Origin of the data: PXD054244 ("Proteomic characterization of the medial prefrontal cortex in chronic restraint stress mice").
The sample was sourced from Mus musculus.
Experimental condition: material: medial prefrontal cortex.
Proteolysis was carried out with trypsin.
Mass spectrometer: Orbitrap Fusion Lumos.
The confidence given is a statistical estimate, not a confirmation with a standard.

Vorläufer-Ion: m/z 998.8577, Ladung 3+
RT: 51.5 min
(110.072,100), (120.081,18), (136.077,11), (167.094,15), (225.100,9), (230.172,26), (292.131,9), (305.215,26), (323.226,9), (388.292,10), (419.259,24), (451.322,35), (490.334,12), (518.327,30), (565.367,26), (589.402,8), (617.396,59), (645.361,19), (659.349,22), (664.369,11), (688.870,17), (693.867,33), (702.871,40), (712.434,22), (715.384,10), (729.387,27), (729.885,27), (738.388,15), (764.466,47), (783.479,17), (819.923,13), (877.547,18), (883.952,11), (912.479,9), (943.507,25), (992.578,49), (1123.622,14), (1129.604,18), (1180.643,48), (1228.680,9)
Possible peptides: {"[TMTpro]-NVVFIDMGHSAYQVSVC[Carbamidomethyl]AFNK[TMTpro]": "99%"}
Molecular formula: C122[13C]14H210N30[15N]4O37S2 | Mass error: +4.1 ppm | Share of listed intensity explained: 87% | Bonds covered: 19 of 20 | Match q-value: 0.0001 | Taxon: Mus musculus | Order not fixed by the main ion series: S15-V16
Ions assigned:
mz,ion
110.072,imm H
120.081,imm F
136.077,imm Y
225.100,int(HS)
292.131,int(YQ)
305.215,whole tag
419.259,b1
451.322,y1
490.334,a2
518.327,b2
565.367,y2
589.402,a3
617.396,b3
659.349,b9++
693.867,b10-H2O++
702.871,b10++
712.434,y3
729.387,b11-H2O++
729.885,b11-NH3++
738.388,b11++
764.466,b4
783.479,y4
819.923,b12++
877.547,b5
883.952,b13++
943.507,y5
992.578,b6
1123.622,b7
1129.604,y7
1180.643,b8
1228.680,y8